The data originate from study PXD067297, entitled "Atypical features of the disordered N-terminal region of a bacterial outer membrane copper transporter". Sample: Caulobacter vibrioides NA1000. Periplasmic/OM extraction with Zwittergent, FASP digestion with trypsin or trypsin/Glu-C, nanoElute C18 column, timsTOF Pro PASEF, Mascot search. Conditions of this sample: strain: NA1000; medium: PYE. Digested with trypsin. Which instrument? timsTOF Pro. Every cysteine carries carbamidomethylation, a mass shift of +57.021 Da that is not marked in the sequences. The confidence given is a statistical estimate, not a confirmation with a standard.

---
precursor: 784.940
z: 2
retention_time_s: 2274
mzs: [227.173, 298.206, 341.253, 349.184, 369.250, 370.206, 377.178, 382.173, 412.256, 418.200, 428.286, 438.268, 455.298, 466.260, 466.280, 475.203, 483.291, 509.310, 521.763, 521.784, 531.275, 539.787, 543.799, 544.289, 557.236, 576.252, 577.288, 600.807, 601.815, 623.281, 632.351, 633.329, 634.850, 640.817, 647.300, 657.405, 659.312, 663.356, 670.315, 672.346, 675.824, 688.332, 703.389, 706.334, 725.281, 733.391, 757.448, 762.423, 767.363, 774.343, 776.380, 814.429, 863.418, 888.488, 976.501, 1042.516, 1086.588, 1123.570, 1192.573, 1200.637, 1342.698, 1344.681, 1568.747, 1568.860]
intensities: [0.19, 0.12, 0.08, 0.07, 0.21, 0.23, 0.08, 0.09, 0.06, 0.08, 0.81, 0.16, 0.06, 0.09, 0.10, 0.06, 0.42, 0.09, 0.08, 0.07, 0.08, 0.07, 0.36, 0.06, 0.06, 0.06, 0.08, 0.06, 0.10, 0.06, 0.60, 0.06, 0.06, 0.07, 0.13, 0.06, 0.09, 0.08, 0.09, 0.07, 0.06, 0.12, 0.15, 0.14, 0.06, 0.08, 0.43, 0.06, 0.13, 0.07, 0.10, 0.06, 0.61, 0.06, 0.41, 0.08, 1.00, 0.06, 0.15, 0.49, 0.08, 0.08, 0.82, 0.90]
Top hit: LIAANPTMTEVPLAK, 99%
Mods: none
Molecular formula: C70H121N17O21S
Calculated monoisotopic mass: 1567.8644 Da
Matched intensity: 48%
Bonds covered: 7 of 14
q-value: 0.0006
Measured neutral mass: 1567.865 Da
Peak identities: 1086.588 = y10+ | 1568.860 = parent+ | 428.286 = y4+ | 1200.637 = y11+ | 757.448 = y7+ | 483.291 = b5+ | 543.799 = y10++ | 370.206 = int IAAN | 369.250 = b4+ | 227.173 = b2+ | 466.260 = b5-NH3+ | 1342.698 = y13+ | 1042.516 = b10+ | 341.253 = a4+ | 1123.570 = b11-H2O+ | 888.488 = y8+ | 455.298 = a5+ | 600.807 = y11++